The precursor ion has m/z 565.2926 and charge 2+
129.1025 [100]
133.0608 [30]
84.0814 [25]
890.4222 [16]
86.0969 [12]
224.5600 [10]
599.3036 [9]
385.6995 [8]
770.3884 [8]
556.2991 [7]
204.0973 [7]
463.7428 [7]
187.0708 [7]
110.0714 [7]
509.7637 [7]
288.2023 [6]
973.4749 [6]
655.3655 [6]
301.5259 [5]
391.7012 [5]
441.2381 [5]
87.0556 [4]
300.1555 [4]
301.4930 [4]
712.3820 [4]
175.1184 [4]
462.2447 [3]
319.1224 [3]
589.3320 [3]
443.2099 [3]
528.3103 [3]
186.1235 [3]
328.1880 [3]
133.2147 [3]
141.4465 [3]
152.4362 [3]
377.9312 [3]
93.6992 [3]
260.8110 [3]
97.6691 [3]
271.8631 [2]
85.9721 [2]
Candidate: (+57.02)-VPAHHLVDAN (prob. 0.90)
Chemical formula: C49H76N16O15; Error: +2.7 ppm; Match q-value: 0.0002; From protein: Lysyl oxidase family protein (OGH68_17655, A0ABY6IB94); Organism: Streptomyces peucetius; Measured neutral mass: 1128.571 Da
Fragment ions: 129.1025: a1, 133.0608: y1, 86.0969: immonium L/I, 599.3036: b5, 556.2991: int(PAHHL), 204.0973: y2, 463.7428: b8++, 187.0708: y2-NH3, 110.0714: immonium H, 973.4749: y9, 655.3655: int(PAHHLV), 87.0556: immonium N, 300.1555: b5++, 712.3820: b6, 462.2447: b4, 319.1224: y3, 328.1880: int(LVD)

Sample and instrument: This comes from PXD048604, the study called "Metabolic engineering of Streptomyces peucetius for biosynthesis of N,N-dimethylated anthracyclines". This one is from Streptomyces peucetius subsp. caesius. Enzymatic digestion was performed using trypsin. MS2 spectra: HCD, acquired on Q Exactive HF.